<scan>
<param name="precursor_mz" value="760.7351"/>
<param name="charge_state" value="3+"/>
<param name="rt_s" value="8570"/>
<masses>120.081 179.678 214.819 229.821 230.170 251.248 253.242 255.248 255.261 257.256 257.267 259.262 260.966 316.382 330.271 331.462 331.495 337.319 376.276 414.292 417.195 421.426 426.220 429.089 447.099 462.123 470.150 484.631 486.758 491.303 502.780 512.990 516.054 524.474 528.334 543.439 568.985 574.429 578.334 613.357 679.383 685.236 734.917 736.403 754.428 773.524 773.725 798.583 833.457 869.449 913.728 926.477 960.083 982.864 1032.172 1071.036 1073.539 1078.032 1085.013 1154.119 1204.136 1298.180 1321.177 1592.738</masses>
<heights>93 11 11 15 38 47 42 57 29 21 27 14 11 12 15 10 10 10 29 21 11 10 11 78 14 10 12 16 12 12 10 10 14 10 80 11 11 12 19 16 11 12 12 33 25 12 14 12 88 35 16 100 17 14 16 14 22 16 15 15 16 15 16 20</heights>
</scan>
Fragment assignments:
  376.276 y1 +K[TMT6plex]
  491.303 y2 +D
  578.334 y3 +S
  679.383 y4 +T
  736.403 y5 +G
  833.457 y6 +P
  414.292 b2 +[TMT6plex]-AI
  528.334 b3 +N
  754.428 b5 +PE
  869.449 b6 +N[Deamidated]
  926.477 b7 +G
  1073.539 b8 +F
  120.081 imm F
  230.170 tag ion
Plausible peptides:
#1 [TMT6plex]-AINPEN[Deamidated]GFFGVAPGTSDK[TMT6plex]	0.99
Monoisotopic mass: 2279.1840 Da
Mass error: -0.2 ppm
Matched intensity: 41%
Species: Cyprinodon variegatus
Neutral mass: 2279.183 Da
Residues the ladder does not order: A1-I2, P4-E5, F9-A12

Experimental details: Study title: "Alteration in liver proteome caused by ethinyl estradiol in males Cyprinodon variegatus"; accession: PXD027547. The sample was obtained from Cyprinodon variegatus. Conditions of this sample: run type: fraction series; material: liver; sex: male; TMT mix: 5 ethinyl estradiol 100 ng/L pools and 5 solvent control (DMSO) pools; time: 7 days exposure. Digestion enzyme: trypsin. Which instrument? LTQ Orbitrap Elite.